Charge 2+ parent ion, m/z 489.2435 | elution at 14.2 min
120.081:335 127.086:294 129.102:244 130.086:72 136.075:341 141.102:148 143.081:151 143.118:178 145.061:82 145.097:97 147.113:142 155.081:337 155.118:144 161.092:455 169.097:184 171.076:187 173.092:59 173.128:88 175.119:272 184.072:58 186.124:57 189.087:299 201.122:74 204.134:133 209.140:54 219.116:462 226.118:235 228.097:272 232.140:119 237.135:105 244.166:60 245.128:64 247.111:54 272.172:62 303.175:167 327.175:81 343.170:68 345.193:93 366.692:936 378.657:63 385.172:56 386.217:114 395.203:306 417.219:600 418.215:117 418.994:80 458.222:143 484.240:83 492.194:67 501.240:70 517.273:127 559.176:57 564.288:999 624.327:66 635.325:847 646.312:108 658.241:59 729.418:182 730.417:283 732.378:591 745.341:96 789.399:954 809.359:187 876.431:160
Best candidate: TSGPAFNAGR
Conf.: 99%
Lower-ranked matches: n/a
Mods: none | Theoretical neutral mass: 976.4726 Da | Precursor error: -0.2 ppm | Intensity explained: 64% | Backbone bonds with an ion: 9 of 9 | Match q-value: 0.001 | Measured neutral mass: 976.472 Da | Order taken from the database: none
Fragment ions: 175.119 y1; 232.140 y2; 303.175 y3; 417.219 y4; 564.288 y5; 635.325 y6; 732.378 y7; 366.692 y7²⁺; 789.399 y8; 395.203 y8²⁺; 876.431 y9; 189.087 b2; 171.076 b2-H2O; 228.097 b3-H2O; 161.092 a2; 127.086 internal GP-CO; 141.102 internal PA-CO; 145.061 internal SG; 155.081 internal GP; 169.097 internal PA; 226.118 internal GPA; 120.081 F immonium

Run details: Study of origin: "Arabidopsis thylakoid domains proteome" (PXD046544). Taxonomy: Arabidopsis thaliana. Thylakoids from rosettes solubilised with digitonin, fractions pelleted by differential centrifugation; short SDS-PAGE, in-gel trypsin digestion; C18 nanoLC 60 min gradient, Q Exactive HF data-dependent MS/MS, iRT peptides spiked. Digestion was done with trypsin. Spectra were acquired by HCD fragmentation.